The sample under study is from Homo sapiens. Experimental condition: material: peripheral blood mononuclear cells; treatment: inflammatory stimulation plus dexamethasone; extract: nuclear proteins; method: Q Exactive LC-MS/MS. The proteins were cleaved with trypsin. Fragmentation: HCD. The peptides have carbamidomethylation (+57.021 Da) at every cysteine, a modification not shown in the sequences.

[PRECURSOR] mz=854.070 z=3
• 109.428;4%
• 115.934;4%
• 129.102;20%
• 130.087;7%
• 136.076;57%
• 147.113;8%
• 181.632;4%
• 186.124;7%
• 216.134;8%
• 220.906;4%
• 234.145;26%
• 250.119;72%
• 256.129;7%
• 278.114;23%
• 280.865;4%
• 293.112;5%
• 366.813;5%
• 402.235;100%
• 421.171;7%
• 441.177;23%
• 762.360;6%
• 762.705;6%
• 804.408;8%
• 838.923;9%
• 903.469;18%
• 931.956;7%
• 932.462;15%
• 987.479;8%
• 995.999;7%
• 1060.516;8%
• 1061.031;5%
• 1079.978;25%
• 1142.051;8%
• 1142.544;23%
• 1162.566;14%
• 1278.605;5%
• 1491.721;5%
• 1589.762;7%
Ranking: {"NYYEQWGKLTDCVVMRDPASK": "firm, 99%"}
Mods: only the fixed ones
Bonds covered: 12 of 20
From protein: Heterogeneous nuclear ribonucleoproteins A2/B1 (HNRNPA2B1, P22626)
Residues the ladder does not order: N1-Y2, G7-K8, L9-D11, C12-V13, M15-D17, P18-A19
What each peak is: 129.10 -> y1-H2O | 130.09 -> y1-NH3 | 136.08 -> immonium Y | 147.11 -> y1 | 186.12 -> int(GK) | 216.13 -> y2-H2O | 234.15 -> y2 | 250.12 -> a2 | 256.13 -> int(PAS) | 278.11 -> b2 | 293.11 -> int(YE) | 402.24 -> y4 | 421.17 -> int(YEQ) | 441.18 -> b3 | 804.41 -> y7 | 838.92 -> y15++ | 903.47 -> y8 | 931.96 -> y16++ | 932.46 -> y16++ iso1 | 987.48 -> y17-NH3++ | 996.00 -> y17++ | 1060.52 -> y18++ | 1079.98 -> b17++ | 1142.05 -> y19++ | 1162.57 -> y10 | 1491.72 -> y13